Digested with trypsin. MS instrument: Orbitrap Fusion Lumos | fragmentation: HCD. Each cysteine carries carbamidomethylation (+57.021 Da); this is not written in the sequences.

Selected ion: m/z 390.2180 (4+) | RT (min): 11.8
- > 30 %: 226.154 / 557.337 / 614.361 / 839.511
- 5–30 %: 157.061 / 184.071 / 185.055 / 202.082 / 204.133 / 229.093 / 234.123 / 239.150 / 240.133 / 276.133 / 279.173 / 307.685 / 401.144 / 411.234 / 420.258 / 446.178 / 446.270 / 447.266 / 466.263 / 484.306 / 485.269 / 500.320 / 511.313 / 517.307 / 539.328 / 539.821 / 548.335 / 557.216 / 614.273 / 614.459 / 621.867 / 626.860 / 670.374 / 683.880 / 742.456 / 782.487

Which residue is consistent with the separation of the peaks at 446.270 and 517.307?
For a gap of 71.037, the match is alanine (A), with residue mass 71.037.

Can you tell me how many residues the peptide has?
Its length is 13 residues.

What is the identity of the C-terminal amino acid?
Lysine, written K.

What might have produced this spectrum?
SNNFQKPKPAK(+114.04)GK, 99%

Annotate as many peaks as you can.
* 614.361 = y5+
* 226.154 = internal KP
* 839.511 = y7+
* 307.685 = y5++
* 446.270 = y3+
* 517.307 = y4+
* 202.082 = b2+
* 539.821 = y9-NH3++
* 621.867 = y10++
* 204.133 = y2+
* 420.258 = y7++
* 484.306 = y8++
* 185.055 = b2-NH3+
* 411.234 = internal PAK(+114.04)
* 184.071 = b2-H2O+
* 276.133 = internal FQ
* 539.328 = internal KPAK(+114.04)
* 670.374 = y11-NH3++
* 548.335 = y9++
* 229.093 = internal NN
* 742.456 = y6+

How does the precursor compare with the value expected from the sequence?
The m/z calculates to 390.2179, so the error is +0.4 ppm.